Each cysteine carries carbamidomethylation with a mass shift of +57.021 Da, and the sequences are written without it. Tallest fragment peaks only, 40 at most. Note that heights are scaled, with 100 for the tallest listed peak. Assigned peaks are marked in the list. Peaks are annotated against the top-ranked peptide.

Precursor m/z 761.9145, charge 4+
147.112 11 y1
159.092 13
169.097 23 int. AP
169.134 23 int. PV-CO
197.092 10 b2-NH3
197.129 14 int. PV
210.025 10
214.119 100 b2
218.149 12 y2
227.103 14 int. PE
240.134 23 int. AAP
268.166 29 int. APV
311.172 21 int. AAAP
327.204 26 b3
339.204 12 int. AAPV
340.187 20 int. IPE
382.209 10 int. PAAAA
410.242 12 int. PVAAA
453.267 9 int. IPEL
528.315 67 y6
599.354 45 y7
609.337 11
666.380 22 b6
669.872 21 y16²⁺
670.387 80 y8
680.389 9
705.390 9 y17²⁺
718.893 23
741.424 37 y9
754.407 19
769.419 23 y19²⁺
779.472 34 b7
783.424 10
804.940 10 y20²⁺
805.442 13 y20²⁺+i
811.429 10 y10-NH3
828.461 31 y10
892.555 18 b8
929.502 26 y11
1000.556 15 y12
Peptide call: VNIPELLLNAGSSGAAGAAPVAAATSAAAPAAAAK, probability 99%
PTMs: none | Formula: C132H222N38O44 | Calculated mass: 3043.6302 Da | Bond coverage: 18 of 34 | From protein: Large ribosomal subunit protein P1 (rplp1, P22684) | Residues: 56-90 | Species: Dictyostelium discoideum | Stretches of unproven order: V1-N2, P4-L6, N9-A15, G17-A18, P20-A23, P30-A33

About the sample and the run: The material is from Dictyostelium discoideum. Recorded for this sample: strain: AX3; genotype: wild type; treatment: immunoprecipitation with anti-O-Ser-fucose antibody; extract: anti-FOS immunoprecipitate. The protease here was trypsin. Measured on Q Exactive Plus (HCD).